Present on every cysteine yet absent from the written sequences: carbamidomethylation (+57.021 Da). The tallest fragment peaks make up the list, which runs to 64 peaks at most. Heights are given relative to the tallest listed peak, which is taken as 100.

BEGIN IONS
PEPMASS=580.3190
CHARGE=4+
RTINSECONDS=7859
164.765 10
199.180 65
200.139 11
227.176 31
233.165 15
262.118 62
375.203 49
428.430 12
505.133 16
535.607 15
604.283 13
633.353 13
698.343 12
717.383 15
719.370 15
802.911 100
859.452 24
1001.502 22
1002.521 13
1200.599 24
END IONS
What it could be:
* ILFNLLPAHVAQHFLMSNPR (90%)
PTMs: none
Formula: C108H168N30O25S
Calculated monoisotopic mass: 2317.2518 Da
Matched intensity: 75%
Backbone bonds with an ion: 6 of 19
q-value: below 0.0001
What each peak is: a2 = 199.18, b2 = 227.18, int FN = 262.12, int LFN = 375.20, y14+++ = 535.61, y5 = 604.28, y14++ = 802.91, y15++ = 859.45, y8 = 1001.50, y10 = 1200.60

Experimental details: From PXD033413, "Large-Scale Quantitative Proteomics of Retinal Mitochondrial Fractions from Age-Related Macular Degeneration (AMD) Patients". Material from Homo sapiens was analysed. Label-free quantitative proteomics of organelle (mitochondria)-enriched fractions of retinal pigment epithelium from human donor eyes, comparing donors without AMD (Minnesota Grading System stage 1) with donors with early AMD (stage 2). The aim is to find dysregulation of the RPE mitochondrial proteome during the transition from healthy aging to early AMD. Sample conditions: material: retinal pigment epithelium, organelle-enriched fraction; clinical group: early AMD (Minnesota Grading System stage 2). The proteins underwent trypsin digestion. Spectrometer: Orbitrap Fusion Lumos.